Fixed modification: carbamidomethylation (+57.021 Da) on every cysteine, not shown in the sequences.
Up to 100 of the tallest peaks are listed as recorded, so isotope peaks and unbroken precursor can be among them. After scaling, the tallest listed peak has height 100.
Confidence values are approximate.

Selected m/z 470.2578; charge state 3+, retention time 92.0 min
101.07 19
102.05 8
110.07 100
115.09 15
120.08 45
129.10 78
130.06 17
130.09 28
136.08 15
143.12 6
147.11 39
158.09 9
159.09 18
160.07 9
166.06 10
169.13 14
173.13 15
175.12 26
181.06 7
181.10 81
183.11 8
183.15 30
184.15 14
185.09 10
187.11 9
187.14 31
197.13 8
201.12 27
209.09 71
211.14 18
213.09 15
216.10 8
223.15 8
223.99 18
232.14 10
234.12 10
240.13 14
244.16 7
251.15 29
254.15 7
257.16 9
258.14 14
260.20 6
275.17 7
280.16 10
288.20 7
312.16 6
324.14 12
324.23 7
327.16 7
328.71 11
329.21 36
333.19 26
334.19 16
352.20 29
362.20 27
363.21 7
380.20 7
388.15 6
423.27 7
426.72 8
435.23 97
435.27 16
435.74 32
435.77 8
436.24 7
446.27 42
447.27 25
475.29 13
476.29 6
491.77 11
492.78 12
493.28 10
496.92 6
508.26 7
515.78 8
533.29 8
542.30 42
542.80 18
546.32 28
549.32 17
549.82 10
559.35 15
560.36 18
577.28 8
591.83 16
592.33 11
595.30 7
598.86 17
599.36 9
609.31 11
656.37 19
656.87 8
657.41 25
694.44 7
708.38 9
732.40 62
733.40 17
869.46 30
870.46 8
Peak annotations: y(1) +K (147.11), y(2) +Q (275.17), y(3) +S (362.20), y(4) +L (475.29), y(5) +A (546.32), y(6) +W (732.40), y(7) +H (869.46), y(7)(2+) (435.23), y(8)(2+) +L (491.77), y(9)(2+) +T (542.30), y(10)(2+) +V (591.83), y(1)-H2O (129.10), y(1)-NH3 (130.09), y(2)-H2O (257.16), y(2)-NH3 (258.14), y(7)-NH3(2+) (426.72), y(9)-H2O(2+) (533.29), b(2)-H2O (209.09), a(1) (102.05), TLH-H2O internal (334.19), TLH internal (352.20), LHWA internal (508.26), Imm-Q (101.07), Imm-H (110.07), Imm-W (159.09), y(3) iso1 (363.21), y(7)(2+) iso1 (435.74), y(7)(2+) iso2 (436.24), y(4) iso1 (476.29), y(9)(2+) iso1 (542.80), y(10)(2+) iso1 (592.33), y(6) iso1 (733.40), y(7) iso1 (870.46)
Proposed sequence: EPVTLHWALSQK (0.99)
Elemental formula: C65H101N17O18
Calculated monoisotopic mass: 1407.7510 Da
Precursor error: +0.4 ppm
Matched intensity: 47%
Cleavages seen: 10 of 11
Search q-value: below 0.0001
Observed mass: 1407.752 Da
Order not fixed by the main ion series: E1-P2

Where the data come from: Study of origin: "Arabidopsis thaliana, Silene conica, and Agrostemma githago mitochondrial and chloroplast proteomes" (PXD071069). Experimental condition: organism: Arabidopsis thaliana; strain: Col-0; material: purified chloroplasts from rosette leaves; time: about 9 weeks after sowing; medium: potting mix, short day (10 h light); extract: PreOmics iST lysis, S-trap tryptic digest. For digestion, trypsin was used. Fragmentation was carried out by HCD, with Q Exactive HF as the instrument.